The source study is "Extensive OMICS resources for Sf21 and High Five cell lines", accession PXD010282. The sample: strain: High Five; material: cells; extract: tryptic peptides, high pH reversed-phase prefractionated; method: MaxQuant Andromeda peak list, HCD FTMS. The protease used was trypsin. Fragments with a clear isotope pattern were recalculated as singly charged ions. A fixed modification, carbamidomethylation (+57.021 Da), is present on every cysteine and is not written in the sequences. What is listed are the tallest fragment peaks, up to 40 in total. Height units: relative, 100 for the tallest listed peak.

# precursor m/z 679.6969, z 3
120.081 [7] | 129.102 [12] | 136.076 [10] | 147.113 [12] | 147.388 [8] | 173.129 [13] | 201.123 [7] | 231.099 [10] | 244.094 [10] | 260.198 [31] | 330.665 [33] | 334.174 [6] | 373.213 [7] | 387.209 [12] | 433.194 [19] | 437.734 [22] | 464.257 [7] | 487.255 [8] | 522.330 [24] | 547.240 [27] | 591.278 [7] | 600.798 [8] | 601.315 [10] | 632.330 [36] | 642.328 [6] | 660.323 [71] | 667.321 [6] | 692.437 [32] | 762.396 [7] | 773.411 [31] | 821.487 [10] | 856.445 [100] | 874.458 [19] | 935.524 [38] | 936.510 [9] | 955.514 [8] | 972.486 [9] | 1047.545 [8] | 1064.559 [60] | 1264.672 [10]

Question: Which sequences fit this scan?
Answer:
1) SAHHNLLTVENEGIYVLK [99%]

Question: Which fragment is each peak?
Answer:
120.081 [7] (unknown) | 129.102 [12] (y1-H2O) | 136.076 [10] (imm. Y) | 147.113 [12] (y1) | 147.388 [8] (unknown) | 173.129 [13] (int TV-CO) | 201.123 [7] (int TV) | 231.099 [10] (unknown) | 244.094 [10] (int EN) | 260.198 [31] (y2) | 330.665 [33] (b6^2+) | 334.174 [6] (unknown) | 373.213 [7] (unknown) | 387.209 [12] (b7^2+) | 433.194 [19] (b4) | 437.734 [22] (b8^2+) | 464.257 [7] (unknown) | 487.255 [8] (unknown) | 522.330 [24] (y4) | 547.240 [27] (b5) | 591.278 [7] (unknown) | 600.798 [8] (unknown) | 601.315 [10] (unknown) | 632.330 [36] (a6) | 642.328 [6] (unknown) | 660.323 [71] (b6) | 667.321 [6] (unknown) | 692.437 [32] (y6) | 762.396 [7] (unknown) | 773.411 [31] (b7) | 821.487 [10] (y7) | 856.445 [100] (b8-H2O) | 874.458 [19] (b8) | 935.524 [38] (y8) | 936.510 [9] (unknown) | 955.514 [8] (b9-H2O) | 972.486 [9] (unknown) | 1047.545 [8] (y9-NH3) | 1064.559 [60] (y9) | 1264.672 [10] (y11)

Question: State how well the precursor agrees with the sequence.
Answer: The expected m/z is 679.6970, making the error -0.1 ppm.

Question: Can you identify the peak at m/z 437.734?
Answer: The m/z 437.734 peak is b8^2+, meaning the first 8 residues (SAHHNLLT), charge 2+.